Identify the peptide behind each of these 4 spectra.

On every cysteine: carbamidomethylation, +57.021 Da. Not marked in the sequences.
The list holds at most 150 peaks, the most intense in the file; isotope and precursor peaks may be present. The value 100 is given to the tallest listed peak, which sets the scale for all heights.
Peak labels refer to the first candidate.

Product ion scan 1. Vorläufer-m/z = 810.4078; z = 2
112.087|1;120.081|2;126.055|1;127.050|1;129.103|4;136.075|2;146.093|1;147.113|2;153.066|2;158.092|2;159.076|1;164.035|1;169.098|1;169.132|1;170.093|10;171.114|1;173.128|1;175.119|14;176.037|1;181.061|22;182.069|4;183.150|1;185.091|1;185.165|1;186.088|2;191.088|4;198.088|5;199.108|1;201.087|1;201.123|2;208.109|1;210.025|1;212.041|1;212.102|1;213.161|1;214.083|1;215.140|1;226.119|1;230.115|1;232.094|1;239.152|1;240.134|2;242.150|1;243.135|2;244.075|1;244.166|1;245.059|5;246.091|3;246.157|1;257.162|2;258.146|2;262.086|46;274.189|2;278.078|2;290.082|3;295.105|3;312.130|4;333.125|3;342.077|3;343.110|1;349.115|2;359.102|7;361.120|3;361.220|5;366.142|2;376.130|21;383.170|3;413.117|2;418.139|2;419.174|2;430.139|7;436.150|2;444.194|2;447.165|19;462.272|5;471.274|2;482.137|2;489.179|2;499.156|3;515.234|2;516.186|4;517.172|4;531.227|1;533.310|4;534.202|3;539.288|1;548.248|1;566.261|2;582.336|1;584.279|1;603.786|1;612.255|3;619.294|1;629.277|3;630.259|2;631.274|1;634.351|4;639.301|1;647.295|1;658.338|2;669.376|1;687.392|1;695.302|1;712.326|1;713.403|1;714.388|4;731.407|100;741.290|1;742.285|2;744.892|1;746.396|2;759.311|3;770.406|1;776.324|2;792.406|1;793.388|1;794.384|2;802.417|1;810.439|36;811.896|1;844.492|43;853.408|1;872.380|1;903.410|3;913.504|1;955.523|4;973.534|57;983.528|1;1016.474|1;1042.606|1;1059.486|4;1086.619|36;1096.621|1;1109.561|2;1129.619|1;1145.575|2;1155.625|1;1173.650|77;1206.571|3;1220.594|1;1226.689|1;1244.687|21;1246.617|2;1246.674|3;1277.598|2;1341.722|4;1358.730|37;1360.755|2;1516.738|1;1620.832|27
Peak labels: 112.087 immonium R-NH3 | 158.092 y1-NH3 | 159.076 internal AS | 171.114 internal PT-CO | 173.128 internal SL-CO | 175.119 y1 | 186.088 internal NA | 198.088 b2-CH4SO | 199.108 internal PT | 201.123 internal SL | 215.140 internal LE-CO | 243.135 internal LE | 244.075 b2-H2O | 245.059 b2-NH3 | 257.162 y2-NH3 | 262.086 b2 | 274.189 y2 | 312.130 b3-CH4SO | 333.125 internal M(ox)NA | 359.102 b3-NH3 | 361.220 y3 | 376.130 b3 | 383.170 b4-CH4SO | 419.174 a4 | 430.139 b4-NH3 | 447.165 b4 | 462.272 y4 | 516.186 b5-H2O | 517.172 b5-NH3 | 533.310 y5 | 534.202 b5 | 629.277 b6-H2O | 630.259 b6-NH3 | 634.351 y6 | 712.326 b7-CH4SO | 713.403 y7-H2O | 731.407 y7 | 776.324 b7 | 844.492 y8 | 872.380 b8-NH3 | 955.523 y9-H2O | 973.534 y9 | 1086.619 y10 | 1173.650 y11 | 1244.687 y12 | 1358.730 y13
Putative peptide: NM(ox)NASLELPTATSVR, probability 0.99
Formula: C66H114N20O25S
Calculated mass: 1618.7985 Da
Error: +1.6 ppm
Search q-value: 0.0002
Order not fixed by the main ion series: N1-M2

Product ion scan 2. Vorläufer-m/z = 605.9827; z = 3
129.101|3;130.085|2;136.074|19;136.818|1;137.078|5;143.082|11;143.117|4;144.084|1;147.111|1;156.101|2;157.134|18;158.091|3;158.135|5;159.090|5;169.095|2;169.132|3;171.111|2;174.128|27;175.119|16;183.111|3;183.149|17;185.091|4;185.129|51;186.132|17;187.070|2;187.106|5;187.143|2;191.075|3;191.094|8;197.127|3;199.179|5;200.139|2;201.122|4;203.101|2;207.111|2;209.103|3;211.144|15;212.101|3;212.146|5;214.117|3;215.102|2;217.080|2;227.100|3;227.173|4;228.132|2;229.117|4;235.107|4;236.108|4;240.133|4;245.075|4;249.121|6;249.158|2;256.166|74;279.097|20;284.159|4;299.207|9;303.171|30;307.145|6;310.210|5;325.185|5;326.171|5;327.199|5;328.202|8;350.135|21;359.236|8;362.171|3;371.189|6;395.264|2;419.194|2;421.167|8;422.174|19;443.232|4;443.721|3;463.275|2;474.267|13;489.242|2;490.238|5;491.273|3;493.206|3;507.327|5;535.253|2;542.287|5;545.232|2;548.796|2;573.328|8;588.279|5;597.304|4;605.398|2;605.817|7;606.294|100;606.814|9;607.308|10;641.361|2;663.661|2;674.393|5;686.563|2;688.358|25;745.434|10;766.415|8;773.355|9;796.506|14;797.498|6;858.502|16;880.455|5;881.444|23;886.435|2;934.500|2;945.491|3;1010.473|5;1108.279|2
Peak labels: 157.134 a2 | 158.091 y1-NH3 | 158.135 a2 13C | 175.119 y1 | 185.129 b2 | 186.132 b2 13C | 359.236 y3 | 474.267 y4 | 573.328 y5 | 688.358 y6 | 945.491 y9
Putative peptide: IAILDETDSGLDVDALR, probability 0.90
Formula: C77H130N20O30
Calculated mass: 1814.9262 Da
Error: +0.1 ppm
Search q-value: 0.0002
Order not fixed by the main ion series: I1-A2, I3-D8, S9-L11, A15-L16

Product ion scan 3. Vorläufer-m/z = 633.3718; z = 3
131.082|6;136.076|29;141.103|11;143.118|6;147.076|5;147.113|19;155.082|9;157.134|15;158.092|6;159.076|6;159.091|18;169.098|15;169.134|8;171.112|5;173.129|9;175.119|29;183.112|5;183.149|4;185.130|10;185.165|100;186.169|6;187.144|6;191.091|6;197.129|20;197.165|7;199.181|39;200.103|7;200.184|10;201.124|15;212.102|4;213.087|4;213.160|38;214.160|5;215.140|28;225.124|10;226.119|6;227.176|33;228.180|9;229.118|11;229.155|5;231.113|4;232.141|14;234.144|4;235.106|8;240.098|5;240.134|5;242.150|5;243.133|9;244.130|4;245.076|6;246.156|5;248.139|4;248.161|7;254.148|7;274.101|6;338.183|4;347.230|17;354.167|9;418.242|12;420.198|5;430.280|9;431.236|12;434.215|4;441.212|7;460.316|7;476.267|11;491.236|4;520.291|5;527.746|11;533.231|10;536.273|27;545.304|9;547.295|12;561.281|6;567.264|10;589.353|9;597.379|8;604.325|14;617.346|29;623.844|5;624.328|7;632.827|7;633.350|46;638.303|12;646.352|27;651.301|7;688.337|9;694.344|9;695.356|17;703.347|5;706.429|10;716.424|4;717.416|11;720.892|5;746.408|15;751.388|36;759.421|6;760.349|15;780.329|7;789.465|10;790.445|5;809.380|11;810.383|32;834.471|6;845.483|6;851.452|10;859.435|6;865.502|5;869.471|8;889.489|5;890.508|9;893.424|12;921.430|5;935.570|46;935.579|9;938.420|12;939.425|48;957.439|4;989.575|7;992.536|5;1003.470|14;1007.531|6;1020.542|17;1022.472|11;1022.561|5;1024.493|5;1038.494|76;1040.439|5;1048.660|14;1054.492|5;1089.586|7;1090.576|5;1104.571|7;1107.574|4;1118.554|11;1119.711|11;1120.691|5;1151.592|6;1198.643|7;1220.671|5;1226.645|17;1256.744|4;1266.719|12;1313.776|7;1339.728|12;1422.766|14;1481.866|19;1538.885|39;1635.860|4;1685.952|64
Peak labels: 147.113 y1 | 185.165 a2 | 186.169 a2 13C | 213.160 b2 | 226.119 internal GPA | 229.155 y2-NH3 | 347.230 y3 | 434.215 internal PAGHA | 460.316 y4 | 476.267 internal PQLH | 597.379 y5 | 834.471 y16-H2O(2+) | 935.570 y8 | 1048.660 y9 | 1256.744 y11 | 1313.776 y12 | 1481.866 y14 | 1538.885 y15 | 1685.952 y16
Putative peptide: VIFGPAGHALPQLHITVK, probability 0.99
Formula: C90H144N24O21
Calculated mass: 1897.0938 Da
Error: -0.1 ppm
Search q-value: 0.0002
Order not fixed by the main ion series: V1-I2, P5-A6, H8-A9, P11-L13, T16-V17

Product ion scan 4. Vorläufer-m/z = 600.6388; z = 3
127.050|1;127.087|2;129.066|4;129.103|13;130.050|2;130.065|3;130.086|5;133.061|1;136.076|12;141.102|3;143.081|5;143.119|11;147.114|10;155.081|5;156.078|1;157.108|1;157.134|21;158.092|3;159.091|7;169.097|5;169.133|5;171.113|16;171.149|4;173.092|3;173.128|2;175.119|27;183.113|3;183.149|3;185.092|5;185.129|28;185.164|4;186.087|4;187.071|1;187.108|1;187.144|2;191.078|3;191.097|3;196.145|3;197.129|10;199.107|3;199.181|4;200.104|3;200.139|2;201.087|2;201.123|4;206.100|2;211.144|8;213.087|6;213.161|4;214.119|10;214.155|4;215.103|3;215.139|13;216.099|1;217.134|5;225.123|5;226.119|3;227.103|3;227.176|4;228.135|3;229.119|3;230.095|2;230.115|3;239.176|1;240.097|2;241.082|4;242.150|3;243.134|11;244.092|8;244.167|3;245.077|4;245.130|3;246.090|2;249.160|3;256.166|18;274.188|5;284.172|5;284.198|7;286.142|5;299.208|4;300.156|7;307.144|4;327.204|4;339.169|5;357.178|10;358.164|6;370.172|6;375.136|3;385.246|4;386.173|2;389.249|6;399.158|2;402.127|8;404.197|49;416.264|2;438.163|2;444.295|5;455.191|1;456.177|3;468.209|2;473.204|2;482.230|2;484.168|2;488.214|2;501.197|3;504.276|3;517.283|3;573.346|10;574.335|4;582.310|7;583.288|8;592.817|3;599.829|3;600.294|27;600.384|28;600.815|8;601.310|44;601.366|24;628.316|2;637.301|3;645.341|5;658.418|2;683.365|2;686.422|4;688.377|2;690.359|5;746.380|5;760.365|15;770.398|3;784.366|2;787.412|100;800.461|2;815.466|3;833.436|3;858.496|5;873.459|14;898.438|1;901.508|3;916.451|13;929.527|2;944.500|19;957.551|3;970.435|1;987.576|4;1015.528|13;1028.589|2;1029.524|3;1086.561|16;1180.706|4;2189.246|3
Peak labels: 157.108 y1-H2O | 158.092 y1-NH3 | 175.119 y1 | 215.139 a2 | 225.123 b2-H2O | 243.134 b2 | 274.188 y2 | 444.295 y4 | 686.422 y6 | 770.398 y14-H2O(2+) | 815.466 y7 | 944.500 y8
Putative peptide: ELPDTATQEEIEAVVR, probability 0.90
Formula: C76H126N20O30
Calculated mass: 1798.8949 Da
Error: -0.2 ppm
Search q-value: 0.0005
Order not fixed by the main ion series: E1-L2, P3-Q8, I11-E12, A13-V14

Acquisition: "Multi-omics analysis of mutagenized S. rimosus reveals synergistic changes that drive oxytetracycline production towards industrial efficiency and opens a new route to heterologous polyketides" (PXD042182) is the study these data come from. Species of origin: Streptomyces rimosus subsp. rimosus. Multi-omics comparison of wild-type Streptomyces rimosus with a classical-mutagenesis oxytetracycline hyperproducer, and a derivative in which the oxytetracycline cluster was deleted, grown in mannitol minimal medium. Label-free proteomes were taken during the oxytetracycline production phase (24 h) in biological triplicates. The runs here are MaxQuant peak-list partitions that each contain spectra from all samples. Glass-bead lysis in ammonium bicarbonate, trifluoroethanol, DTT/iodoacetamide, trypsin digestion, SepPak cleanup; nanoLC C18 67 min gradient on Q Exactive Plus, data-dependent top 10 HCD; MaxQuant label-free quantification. Digested with trypsin. These are deconvoluted peaks, so an ion of higher charge, the precursor included, can appear at its 1+ m/z.